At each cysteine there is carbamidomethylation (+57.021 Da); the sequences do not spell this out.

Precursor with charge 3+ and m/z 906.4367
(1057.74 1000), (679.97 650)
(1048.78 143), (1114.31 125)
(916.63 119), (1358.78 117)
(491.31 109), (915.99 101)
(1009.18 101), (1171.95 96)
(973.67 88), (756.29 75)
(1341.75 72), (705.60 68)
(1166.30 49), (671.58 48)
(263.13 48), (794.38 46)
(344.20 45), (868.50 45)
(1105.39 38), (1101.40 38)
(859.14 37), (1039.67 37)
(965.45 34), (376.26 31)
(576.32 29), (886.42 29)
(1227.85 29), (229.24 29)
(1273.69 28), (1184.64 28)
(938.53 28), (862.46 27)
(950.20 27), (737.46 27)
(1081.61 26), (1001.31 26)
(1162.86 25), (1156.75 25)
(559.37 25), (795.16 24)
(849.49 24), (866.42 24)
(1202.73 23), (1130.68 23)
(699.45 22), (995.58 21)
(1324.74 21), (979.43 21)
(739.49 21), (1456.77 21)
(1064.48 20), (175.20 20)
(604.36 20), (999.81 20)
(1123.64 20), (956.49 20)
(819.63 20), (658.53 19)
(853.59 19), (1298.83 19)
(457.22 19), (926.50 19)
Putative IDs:
1) FDLDLPADNENDPYNGRLNNAAIR	very high, 99%
Calculated monoisotopic mass: 2716.2841 Da
Precursor error: +1.5 ppm
Bond coverage: 12 of 23
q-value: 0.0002
Measured neutral mass: 2716.288 Da
Order taken from the database: F1-D2, N11-D12, P13-L18, N19-I23
Peak labels:
(1057.74 1000) y19(2+), (679.97 650) y12(2+)
(1048.78 143) y19-H2O(2+), (1114.31 125) y20(2+)
(916.63 119) ?, (1358.78 117) y12
(491.31 109) b4, (915.99 101) y16(2+)
(1009.18 101) y18(2+), (1171.95 96) y21(2+)
(973.67 88) y17(2+), (756.29 75) ?
(1341.75 72) ?, (705.60 68) ?
(1166.30 49) ?, (671.58 48) ?
(263.13 48) b2, (794.38 46) y14(2+)
(344.20 45) ?, (868.50 45) ?
(1105.39 38) ?, (1101.40 38) ?
(859.14 37) ?, (1039.67 37) ?
(965.45 34) ?, (376.26 31) b3
(576.32 29) ?, (886.42 29) ?
(1227.85 29) ?, (229.24 29) ?
(1273.69 28) ?, (1184.64 28) ?
(938.53 28) ?, (862.46 27) ?
(950.20 27) ?, (737.46 27) ?
(1081.61 26) y10-NH3, (1001.31 26) b9
(1162.86 25) ?, (1156.75 25) ?
(559.37 25) ?, (795.16 24) ?
(849.49 24) ?, (866.42 24) ?
(1202.73 23) ?, (1130.68 23) b10
(699.45 22) ?, (995.58 21) ?
(1324.74 21) ?, (979.43 21) ?
(739.49 21) ?, (1456.77 21) ?
(1064.48 20) ?, (175.20 20) y1
(604.36 20) b5, (999.81 20) ?
(1123.64 20) ?, (956.49 20) ?
(819.63 20) ?, (658.53 19) y6
(853.59 19) ?, (1298.83 19) ?
(457.22 19) ?, (926.50 19) ?

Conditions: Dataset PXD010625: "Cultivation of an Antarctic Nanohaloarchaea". Recorded for this sample: run type: fraction series; organism: Candidatus Nanohaloarchaeum antarcticus with Halorubrum lacusprofundi (enrichment co-culture); material: cells (whole cell protein extract); extract: SDS-PAGE gel slice, in-gel trypsin digest; fraction: gel slice below 52 kDa. Cleavage enzyme: trypsin. The instrument was Orbitrap Fusion Lumos. Low-resolution MS/MS; allow 0.5 m/z on fragment masses.